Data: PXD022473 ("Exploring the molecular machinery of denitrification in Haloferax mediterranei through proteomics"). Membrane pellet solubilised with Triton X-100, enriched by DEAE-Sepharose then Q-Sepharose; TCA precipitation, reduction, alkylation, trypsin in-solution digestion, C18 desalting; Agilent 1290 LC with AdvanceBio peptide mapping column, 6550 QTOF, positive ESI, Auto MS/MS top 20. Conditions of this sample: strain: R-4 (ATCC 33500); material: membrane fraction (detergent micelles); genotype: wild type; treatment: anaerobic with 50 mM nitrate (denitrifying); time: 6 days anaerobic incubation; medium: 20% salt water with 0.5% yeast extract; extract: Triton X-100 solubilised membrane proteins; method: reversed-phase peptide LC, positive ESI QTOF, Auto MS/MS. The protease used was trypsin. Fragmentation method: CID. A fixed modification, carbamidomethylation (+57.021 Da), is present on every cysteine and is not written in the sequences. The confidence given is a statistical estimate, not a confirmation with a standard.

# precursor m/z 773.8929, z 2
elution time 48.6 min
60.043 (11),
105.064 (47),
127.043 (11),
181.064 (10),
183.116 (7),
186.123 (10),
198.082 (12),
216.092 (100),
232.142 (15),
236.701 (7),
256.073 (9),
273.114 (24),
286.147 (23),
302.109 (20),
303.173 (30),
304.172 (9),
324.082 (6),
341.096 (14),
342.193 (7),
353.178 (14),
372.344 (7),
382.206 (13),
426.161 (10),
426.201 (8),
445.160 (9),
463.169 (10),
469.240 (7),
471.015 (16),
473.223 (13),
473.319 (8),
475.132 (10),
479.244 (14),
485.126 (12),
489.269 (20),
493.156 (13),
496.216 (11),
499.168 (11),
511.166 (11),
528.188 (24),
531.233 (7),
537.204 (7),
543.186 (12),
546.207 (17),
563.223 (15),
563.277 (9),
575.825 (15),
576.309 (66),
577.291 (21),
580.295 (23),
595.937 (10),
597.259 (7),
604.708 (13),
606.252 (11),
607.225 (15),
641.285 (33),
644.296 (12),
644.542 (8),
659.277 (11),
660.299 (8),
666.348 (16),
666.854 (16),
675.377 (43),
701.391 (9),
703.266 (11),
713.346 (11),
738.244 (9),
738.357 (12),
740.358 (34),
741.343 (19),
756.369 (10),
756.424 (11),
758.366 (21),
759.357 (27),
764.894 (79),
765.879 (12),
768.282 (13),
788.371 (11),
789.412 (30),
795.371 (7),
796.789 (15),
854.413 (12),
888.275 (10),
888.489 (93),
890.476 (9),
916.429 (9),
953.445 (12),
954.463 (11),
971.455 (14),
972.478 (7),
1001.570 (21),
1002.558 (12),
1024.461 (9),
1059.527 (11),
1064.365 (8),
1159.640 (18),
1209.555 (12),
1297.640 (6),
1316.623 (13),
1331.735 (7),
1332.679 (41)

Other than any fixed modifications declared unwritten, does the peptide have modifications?
Nope.

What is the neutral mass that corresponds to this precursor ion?
1545.771 Da, which is the difference m/z − 1.00728 multiplied by 2.

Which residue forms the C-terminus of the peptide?
Arginine (R)

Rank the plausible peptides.
SQGDGTIVNVSSVAGR
Assignment confidence: 99%

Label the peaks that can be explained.
232.142: y2
286.147: y3-NH3
303.173: y3
445.160: b5
489.269: y5
546.207: b6
576.309: y6
641.285: b7-H2O
666.348: y14++
666.854: y14++ isotope
675.377: y7
740.358: b8-H2O
741.343: b8-NH3
758.366: b8
764.894: p-H2O++
789.412: y8
888.489: y9
954.463: b10-NH3
1001.570: y10
1159.640: y12
1297.640: b14-H2O

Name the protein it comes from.
SDR family oxidoreductase (yusZ4, I3R2E7), residues 122 to 137.